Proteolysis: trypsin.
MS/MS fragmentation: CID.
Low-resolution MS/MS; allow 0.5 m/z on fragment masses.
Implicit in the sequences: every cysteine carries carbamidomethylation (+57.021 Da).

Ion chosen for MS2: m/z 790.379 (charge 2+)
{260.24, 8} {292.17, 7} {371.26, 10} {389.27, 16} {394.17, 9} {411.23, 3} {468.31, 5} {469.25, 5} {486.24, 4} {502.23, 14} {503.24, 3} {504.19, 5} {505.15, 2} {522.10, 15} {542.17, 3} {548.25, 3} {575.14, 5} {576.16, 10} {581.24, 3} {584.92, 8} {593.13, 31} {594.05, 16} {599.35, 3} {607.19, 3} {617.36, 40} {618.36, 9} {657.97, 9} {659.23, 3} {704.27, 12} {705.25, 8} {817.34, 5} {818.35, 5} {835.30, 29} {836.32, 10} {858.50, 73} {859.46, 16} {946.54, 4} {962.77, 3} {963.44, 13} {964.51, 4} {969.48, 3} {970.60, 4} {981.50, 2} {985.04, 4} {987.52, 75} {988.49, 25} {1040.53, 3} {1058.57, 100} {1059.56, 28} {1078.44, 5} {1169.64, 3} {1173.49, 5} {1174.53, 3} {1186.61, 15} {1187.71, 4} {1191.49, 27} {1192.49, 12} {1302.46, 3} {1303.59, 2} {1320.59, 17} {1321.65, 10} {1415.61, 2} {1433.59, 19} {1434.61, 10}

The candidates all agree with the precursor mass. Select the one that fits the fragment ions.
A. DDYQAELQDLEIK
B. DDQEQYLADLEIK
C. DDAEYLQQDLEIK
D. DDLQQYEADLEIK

Candidate A: DDYQAELQDLEIK. The b and y ions that match come to 18 for A, 10 for B, 12 for C and 11 for D.

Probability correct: 99%
Labelled peaks: y2 = 260.24 | y3-H2O = 371.26 | y3 = 389.27 | b3 = 394.17 | y4 = 502.23 | y4 isotope = 503.24 | b4-H2O = 504.19 | b4 = 522.10 | b5-H2O = 575.14 | b5-NH3 = 576.16 | y10-H2O++ = 584.92 | b5 = 593.13 | b5 isotope = 594.05 | y5-H2O = 599.35 | y5 = 617.36 | y5 isotope = 618.36 | b6-H2O = 704.27 | b7-H2O = 817.34 | b7-NH3 = 818.35 | b7 = 835.30 | b7 isotope = 836.32 | y7 = 858.50 | y7 isotope = 859.46 | b8 = 963.44 | b8 isotope = 964.51 | y8-H2O = 969.48 | y8-NH3 = 970.60 | y8 = 987.52 | y8 isotope = 988.49 | y9-H2O = 1040.53 | y9 = 1058.57 | y9 isotope = 1059.56 | b9 = 1078.44 | y10-NH3 = 1169.64 | b10-H2O = 1173.49 | y10 = 1186.61 | y10 isotope = 1187.71 | b10 = 1191.49 | b10 isotope = 1192.49 | b11-H2O = 1302.46 | b11 = 1320.59 | b11 isotope = 1321.65 | b12-H2O = 1415.61 | b12 = 1433.59 | b12 isotope = 1434.61